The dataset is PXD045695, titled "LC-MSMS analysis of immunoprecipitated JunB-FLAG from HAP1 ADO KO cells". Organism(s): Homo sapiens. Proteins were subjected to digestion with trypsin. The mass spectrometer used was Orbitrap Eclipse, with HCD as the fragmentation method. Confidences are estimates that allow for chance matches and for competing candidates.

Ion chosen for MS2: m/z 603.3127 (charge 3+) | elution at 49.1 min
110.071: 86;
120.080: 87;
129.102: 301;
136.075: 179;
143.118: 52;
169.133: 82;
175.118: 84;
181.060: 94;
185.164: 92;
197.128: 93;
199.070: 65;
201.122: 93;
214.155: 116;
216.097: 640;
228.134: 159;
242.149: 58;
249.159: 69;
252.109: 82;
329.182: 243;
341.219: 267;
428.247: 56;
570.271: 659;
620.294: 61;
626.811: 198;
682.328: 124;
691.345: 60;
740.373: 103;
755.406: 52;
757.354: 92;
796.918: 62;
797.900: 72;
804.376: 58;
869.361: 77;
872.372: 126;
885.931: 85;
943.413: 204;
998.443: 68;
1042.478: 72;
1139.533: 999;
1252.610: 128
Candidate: SQLVQLPVADC(+57.02)MKYR
Est. probability: 0.99
Runners-up: none close
Modifications: carbamidomethylation on C11; Molecular formula: C78H130N22O23S2; Theoretical neutral mass: 1806.9121 Da; Mass error: +2.3 ppm; Explained intensity: 76%; Bond coverage: 10 of 14; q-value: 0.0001; From protein: Semaphorin-4C (SEMA4C, Q9C0C4); Protein positions: 490-504; Precursor neutral mass: 1806.916 Da
Fragment assignments: Imm-Y (136.075) | int(PV-CO) (169.133) | y1 (175.118) | int(PV) (197.128) | b2-NH3 (199.070) | int(QL-CO) (214.155) | b2 (216.097) | int(VQ) (228.134) | int(QL) (242.149) | b3 (329.182) | int(QLV) (341.219) | b4 (428.247) | y9(2+) (570.271) | y10(2+) (626.811) | y11-NH3(2+) (682.328) | y12(2+) (740.373) | y5 (757.354) | y13(2+) (796.918) | y6 (872.372) | y7 (943.413) | y8 (1042.478) | y9 (1139.533) | y10 (1252.610)